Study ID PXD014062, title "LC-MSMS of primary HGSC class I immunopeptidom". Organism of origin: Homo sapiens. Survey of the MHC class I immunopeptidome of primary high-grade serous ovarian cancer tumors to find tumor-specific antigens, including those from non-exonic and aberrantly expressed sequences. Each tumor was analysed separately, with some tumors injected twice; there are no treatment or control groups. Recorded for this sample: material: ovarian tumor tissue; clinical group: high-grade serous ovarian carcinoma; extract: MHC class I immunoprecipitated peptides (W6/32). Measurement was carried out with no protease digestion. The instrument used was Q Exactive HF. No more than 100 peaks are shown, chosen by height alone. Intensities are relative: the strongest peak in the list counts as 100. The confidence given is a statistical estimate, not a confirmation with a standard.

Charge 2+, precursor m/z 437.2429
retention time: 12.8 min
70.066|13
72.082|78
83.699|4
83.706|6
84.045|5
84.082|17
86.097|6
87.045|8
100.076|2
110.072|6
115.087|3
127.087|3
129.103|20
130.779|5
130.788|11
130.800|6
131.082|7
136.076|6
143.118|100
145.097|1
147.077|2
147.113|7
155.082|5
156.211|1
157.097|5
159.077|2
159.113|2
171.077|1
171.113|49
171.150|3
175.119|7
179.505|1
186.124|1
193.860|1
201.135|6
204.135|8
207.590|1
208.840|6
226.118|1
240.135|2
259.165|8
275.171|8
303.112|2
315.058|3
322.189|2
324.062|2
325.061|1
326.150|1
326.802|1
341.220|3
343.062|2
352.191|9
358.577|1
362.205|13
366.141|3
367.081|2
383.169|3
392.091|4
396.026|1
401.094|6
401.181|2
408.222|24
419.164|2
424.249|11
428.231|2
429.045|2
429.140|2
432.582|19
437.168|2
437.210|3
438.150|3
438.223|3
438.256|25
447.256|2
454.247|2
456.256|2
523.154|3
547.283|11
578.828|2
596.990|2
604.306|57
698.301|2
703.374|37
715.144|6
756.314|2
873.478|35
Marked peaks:
ion	m/z
y1 +K	147.113
y2 +G	204.135
y3 +A	275.171
y4 +S	362.205
y6 +GQ	547.283
y7 +G	604.306
y8 +V	703.374
y8^2	352.191
b2 +AV	171.113
y1-18	129.103
y2-18	186.124
a2	143.118
prec	873.478
SA-28 internal	131.082
VG internal	157.097
SA internal	159.077
imm. V	72.082
imm. Q-17	84.045
imm. K-17	84.082
Potential peptides: {"AVVGGQSAGK": 0.99}
Molecular formula: C36H64N12O13; Calculated monoisotopic mass: 872.4716 Da; Precursor mass error: -0.4 ppm; Matched intensity: 62%; Order taken from the database: A1-V2, G5-Q6